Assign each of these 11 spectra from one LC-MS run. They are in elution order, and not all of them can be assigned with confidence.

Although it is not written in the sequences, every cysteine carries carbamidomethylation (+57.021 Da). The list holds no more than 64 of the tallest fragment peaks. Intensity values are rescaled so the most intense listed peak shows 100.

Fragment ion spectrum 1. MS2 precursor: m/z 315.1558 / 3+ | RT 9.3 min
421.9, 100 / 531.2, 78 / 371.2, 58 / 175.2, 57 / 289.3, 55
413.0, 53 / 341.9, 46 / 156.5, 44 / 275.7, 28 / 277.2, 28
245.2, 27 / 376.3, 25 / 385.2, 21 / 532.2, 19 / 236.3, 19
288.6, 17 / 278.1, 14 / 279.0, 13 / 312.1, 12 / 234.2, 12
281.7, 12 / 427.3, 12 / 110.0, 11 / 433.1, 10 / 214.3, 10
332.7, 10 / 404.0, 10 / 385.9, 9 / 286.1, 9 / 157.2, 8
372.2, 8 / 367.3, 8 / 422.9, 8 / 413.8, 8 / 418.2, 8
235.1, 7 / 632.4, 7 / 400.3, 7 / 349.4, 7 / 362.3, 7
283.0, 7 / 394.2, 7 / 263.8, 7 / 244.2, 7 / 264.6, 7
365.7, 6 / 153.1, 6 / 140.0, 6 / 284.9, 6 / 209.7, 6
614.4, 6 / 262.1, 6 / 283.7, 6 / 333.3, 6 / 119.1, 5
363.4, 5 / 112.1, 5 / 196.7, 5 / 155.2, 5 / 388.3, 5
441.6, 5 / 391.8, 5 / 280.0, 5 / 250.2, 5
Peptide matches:
  TCRVDHR: 99%
Identified fragments:
175.2 y1
312.1 y2
427.3 y3
214.3 y3^2
263.8 y4^2
341.9 y5^2
421.9 y6^2
281.7 y6^3
262.1 b2
418.2 b3
632.4 b5
385.2 b6^2
400.3 b3-H2O
376.3 b6-H2O^2
234.2 a2
110.0 H immonium

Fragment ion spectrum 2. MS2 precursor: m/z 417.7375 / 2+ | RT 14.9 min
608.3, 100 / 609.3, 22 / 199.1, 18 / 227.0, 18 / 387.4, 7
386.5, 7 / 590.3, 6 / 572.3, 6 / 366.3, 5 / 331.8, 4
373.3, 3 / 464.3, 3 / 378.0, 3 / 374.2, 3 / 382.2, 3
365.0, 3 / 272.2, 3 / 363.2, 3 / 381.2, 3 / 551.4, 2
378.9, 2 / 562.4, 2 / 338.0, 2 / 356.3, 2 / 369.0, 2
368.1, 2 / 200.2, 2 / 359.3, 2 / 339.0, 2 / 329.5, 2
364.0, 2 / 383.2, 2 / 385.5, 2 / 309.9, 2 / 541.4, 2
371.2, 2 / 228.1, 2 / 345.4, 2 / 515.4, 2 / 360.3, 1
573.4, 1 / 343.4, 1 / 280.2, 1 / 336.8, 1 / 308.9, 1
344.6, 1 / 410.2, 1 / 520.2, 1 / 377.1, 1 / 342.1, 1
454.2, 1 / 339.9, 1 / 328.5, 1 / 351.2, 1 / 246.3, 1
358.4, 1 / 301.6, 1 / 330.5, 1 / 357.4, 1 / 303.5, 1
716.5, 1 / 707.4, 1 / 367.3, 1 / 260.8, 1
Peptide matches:
  LIGSTTSR: 98%
Identified fragments:
363.2 y3
464.3 y4
551.4 y5
608.3 y6
227.0 b2
590.3 y6-H2O
199.1 a2
609.3 y6 13C

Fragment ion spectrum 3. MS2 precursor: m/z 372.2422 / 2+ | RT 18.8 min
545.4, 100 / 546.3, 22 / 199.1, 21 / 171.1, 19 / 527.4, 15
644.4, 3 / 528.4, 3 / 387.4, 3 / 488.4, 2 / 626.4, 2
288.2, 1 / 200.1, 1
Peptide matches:
  VVGTVLR: 99%
Identified fragments:
288.2 y2
387.4 y3
488.4 y4
545.4 y5
644.4 y6
199.1 b2
527.4 y5-H2O
626.4 y6-H2O
171.1 a2
546.3 y5 13C

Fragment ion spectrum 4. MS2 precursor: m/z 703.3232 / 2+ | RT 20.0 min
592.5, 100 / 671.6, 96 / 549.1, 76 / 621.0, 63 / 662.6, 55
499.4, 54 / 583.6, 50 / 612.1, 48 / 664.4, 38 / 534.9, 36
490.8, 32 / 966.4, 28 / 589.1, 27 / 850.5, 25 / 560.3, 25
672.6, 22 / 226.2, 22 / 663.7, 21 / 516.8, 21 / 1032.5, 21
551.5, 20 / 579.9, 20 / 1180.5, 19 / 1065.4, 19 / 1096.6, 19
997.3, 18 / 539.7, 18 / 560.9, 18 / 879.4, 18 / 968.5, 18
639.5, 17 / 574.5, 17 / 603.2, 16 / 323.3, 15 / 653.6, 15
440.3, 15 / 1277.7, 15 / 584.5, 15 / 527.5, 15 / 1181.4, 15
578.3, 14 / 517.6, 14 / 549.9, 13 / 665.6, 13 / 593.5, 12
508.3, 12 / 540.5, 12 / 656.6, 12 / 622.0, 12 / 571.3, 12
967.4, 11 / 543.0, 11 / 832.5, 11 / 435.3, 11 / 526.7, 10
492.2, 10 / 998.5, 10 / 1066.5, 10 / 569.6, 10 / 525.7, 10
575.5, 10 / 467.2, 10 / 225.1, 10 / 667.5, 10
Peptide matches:
  KPDVSHGEM[Oxidation]VSGF: 99%
Identified fragments:
879.4 y8
966.4 y9
1065.4 y10
1180.5 y11
1277.7 y12
639.5 y12^2
226.2 b2
440.3 b4
664.4 b6
850.5 b8
499.4 b9^2
1096.6 b10
549.1 b10^2
592.5 b11^2
621.0 b12^2
323.3 b3-H2O
832.5 b8-H2O
665.6 b6 13C
967.4 y9 13C
1066.5 y10 13C
1181.4 y11 13C

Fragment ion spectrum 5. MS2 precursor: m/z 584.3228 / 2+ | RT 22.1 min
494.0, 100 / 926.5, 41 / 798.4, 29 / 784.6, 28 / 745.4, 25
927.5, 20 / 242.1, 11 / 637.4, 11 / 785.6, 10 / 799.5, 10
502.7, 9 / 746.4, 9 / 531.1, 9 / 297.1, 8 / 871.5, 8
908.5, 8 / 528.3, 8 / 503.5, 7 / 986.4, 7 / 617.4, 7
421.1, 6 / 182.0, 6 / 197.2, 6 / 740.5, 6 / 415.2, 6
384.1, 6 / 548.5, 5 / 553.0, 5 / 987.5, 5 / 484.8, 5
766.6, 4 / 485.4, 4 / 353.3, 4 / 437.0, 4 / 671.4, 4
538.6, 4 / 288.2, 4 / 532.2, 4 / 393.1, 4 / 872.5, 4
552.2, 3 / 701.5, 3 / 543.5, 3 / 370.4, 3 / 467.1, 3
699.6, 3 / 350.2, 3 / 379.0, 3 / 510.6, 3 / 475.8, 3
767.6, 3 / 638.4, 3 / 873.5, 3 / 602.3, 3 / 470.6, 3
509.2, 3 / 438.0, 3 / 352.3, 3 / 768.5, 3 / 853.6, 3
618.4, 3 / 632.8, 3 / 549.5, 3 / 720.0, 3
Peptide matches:
  LKKPVAFSDY: 99%
Identified fragments:
182.0 y1
297.1 y2
384.1 y3
531.1 y4
602.3 y5
798.4 y7
926.5 y8
242.1 b2
370.4 b3
637.4 b6
784.6 b7
871.5 b8
986.4 b9
494.0 b9^2
352.3 b3-H2O
353.3 b3-NH3
766.6 b7-H2O
853.6 b8-H2O
532.2 y4 13C
638.4 b6 13C
785.6 b7 13C
799.5 y7 13C
872.5 b8 13C
927.5 y8 13C
987.5 b9 13C

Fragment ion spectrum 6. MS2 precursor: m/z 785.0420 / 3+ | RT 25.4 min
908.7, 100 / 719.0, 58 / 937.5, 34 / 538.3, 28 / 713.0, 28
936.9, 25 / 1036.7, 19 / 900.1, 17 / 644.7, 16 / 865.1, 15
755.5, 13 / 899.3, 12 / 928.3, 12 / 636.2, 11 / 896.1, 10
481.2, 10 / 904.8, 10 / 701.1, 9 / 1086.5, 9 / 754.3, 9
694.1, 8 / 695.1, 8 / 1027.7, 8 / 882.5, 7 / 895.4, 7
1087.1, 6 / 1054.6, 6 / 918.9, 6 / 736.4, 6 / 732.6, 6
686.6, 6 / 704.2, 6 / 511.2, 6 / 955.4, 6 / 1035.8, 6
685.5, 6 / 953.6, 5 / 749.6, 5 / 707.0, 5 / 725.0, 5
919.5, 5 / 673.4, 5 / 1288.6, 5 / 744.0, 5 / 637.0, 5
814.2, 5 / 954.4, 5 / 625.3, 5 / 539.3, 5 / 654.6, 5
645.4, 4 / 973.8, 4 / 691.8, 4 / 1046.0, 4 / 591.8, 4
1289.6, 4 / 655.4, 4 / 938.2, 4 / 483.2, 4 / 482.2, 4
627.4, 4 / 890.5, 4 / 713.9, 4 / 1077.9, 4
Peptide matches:
  QVGSGVTTDQVQAEAKESGPTTY: 90%
Identified fragments:
481.2 y4
538.3 y5
625.3 y6
754.3 y7
882.5 y8
953.6 y9
636.2 b13^2
701.1 b14^2
865.1 b17^2
908.7 b18^2
936.9 b19^2
1086.5 b22^2
511.2 b6-NH3
955.4 b10-H2O
482.2 y4 13C
539.3 y5 13C

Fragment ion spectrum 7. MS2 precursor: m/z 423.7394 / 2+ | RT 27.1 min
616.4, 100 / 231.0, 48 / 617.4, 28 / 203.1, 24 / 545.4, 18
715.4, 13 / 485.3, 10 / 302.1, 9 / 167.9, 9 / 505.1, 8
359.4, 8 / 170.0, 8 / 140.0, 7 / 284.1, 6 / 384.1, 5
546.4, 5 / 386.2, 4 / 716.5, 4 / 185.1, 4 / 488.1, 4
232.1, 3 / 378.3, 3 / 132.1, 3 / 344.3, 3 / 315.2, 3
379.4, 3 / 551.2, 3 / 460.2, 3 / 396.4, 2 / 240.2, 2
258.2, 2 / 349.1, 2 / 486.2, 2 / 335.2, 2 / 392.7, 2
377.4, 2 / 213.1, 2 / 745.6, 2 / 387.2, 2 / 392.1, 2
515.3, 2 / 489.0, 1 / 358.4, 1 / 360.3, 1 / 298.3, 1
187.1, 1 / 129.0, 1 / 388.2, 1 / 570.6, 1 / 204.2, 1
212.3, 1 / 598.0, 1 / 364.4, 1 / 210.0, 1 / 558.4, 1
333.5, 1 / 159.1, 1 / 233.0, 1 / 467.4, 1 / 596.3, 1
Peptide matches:
  TEAWKVL: 98%
Identified fragments:
132.1 y1
359.4 y3
545.4 y4
616.4 y5
302.1 b3
488.1 b4
715.4 b6
284.1 b3-H2O
203.1 a2
460.2 a4
231.0 b2 or y2
360.3 y3 13C
489.0 b4 13C
546.4 y4 13C
617.4 y5 13C
716.5 b6 13C

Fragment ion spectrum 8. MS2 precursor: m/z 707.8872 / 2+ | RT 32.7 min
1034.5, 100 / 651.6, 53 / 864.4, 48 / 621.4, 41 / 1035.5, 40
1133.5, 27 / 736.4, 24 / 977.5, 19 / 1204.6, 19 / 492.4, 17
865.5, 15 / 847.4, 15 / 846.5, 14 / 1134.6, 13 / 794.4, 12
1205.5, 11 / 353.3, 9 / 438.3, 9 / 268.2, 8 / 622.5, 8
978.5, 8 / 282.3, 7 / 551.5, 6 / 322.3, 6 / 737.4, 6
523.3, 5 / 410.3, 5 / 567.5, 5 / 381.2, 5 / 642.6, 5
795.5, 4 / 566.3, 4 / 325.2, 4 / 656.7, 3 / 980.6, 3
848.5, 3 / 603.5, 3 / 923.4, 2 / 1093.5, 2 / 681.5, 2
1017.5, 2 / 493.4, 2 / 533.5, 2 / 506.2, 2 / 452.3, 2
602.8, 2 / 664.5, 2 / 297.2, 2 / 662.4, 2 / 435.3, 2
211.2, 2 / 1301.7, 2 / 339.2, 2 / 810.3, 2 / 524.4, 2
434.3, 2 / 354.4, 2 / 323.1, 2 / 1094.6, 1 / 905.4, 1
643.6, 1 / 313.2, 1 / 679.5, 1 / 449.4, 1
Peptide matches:
  LPAVGIQDEGIFR: 99%
Identified fragments:
322.3 y2
435.3 y3
492.4 y4
621.4 y5
736.4 y6
864.4 y7
977.5 y8
1034.5 y9
1133.5 y10
567.5 y10^2
1204.6 y11
602.8 y11^2
651.6 y12^2
211.2 b2
282.3 b3
381.2 b4
438.3 b5
551.5 b6
679.5 b7
794.4 b8
923.4 b9
980.6 b10
1093.5 b11
846.5 y7-H2O
847.4 y7-NH3
1017.5 y9-NH3
533.5 b6-H2O
662.4 b7-NH3
353.3 a4
410.3 a5
523.3 a6
493.4 y4 13C
622.5 y5 13C
737.4 y6 13C
795.5 b8 13C
848.5 y7-NH3 13C
865.5 y7 13C
978.5 y8 13C
1035.5 y9 13C
1094.6 b11 13C
1134.6 y10 13C
1205.5 y11 13C

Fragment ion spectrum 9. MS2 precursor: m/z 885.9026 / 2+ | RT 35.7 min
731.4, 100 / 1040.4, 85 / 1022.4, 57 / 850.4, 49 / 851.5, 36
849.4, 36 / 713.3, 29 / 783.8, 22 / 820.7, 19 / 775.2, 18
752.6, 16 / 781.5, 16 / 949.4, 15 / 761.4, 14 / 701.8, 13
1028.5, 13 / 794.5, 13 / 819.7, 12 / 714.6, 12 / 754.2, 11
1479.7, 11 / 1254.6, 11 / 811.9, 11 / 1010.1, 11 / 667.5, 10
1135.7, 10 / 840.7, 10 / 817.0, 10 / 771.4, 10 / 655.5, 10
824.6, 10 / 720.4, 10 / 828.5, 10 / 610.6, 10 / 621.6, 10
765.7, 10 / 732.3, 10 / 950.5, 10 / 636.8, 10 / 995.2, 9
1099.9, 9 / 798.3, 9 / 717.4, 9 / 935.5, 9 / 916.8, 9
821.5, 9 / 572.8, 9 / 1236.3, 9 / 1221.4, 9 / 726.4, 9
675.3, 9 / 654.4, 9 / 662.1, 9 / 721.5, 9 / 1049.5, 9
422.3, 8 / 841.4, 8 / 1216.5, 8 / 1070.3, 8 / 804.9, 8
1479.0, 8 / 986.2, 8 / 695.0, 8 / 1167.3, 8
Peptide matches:
  VGTCVSEGSYPAGTLSW: 45%
Identified fragments:
731.4 y7
1167.3 y11
1254.6 y12
1040.4 b10
1479.7 b15
1022.4 b10-H2O
732.3 y7 13C

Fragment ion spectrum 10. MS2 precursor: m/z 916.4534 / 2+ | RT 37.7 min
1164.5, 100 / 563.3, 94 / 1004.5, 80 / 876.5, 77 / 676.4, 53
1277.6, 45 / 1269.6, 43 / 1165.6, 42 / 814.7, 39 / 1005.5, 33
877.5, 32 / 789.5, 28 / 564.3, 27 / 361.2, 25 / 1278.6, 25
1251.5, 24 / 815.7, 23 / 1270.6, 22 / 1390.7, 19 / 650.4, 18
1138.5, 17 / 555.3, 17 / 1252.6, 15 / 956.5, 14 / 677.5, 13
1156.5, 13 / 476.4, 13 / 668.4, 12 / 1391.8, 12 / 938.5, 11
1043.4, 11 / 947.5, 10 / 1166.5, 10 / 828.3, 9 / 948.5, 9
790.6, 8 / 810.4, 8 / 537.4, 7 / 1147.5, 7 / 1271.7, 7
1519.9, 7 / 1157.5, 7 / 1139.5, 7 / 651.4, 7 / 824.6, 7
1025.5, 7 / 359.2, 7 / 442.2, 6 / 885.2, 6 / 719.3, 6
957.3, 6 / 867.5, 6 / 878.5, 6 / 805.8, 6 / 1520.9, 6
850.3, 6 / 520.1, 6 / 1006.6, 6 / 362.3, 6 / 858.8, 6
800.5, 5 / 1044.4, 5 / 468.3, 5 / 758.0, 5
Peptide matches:
  SPQELLCGASLISDRW: 99%
Identified fragments:
361.2 y2
476.4 y3
563.3 y4
676.4 y5
789.5 y6
876.5 y7
947.5 y8
1004.5 y9
1164.5 y10
1277.6 y11
1390.7 y12
824.6 y14^2
442.2 b4
555.3 b5
668.4 b6
828.3 b7
956.5 b9
1043.4 b10
1156.5 b11
1269.6 b12
814.7 b15^2
1147.5 y10-NH3
537.4 b5-H2O
650.4 b6-H2O
810.4 b7-H2O
867.5 b8-H2O
938.5 b9-H2O
1025.5 b10-H2O
1138.5 b11-H2O
1251.5 b12-H2O
800.5 a7
362.3 y2 13C
564.3 y4 13C
677.5 y5 13C
790.6 y6 13C
877.5 y7 13C
957.3 b9 13C
1005.5 y9 13C
1044.4 b10 13C
1157.5 b11 13C
1165.6 y10 13C
1270.6 b12 13C
1278.6 y11 13C
1391.8 y12 13C

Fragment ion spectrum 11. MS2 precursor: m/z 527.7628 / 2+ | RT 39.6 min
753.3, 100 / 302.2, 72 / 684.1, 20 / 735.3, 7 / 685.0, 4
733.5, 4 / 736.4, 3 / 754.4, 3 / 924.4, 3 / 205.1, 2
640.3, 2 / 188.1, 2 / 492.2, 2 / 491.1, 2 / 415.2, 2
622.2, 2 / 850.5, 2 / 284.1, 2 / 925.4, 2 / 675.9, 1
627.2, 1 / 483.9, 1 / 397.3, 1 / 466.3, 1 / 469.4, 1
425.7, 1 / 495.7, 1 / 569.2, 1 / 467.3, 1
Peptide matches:
  APDLQDLPW: 99%
Identified fragments:
205.1 y1
302.2 y2
415.2 y3
753.3 b7
850.5 b8
188.1 y1-NH3
735.3 b7-H2O

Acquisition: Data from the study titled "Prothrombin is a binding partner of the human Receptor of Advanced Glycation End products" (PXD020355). Taxon: Homo sapiens. Conditions of this sample: material: plasma; extract: pull-down eluate, SDS-PAGE gel band, trypsin and chymotrypsin in-gel digest; fraction: gel spot 36. Digestion: trypsin. Fragmentation: CID; instrument: LTQ Orbitrap. Fragment m/z values are accurate only to about 0.5.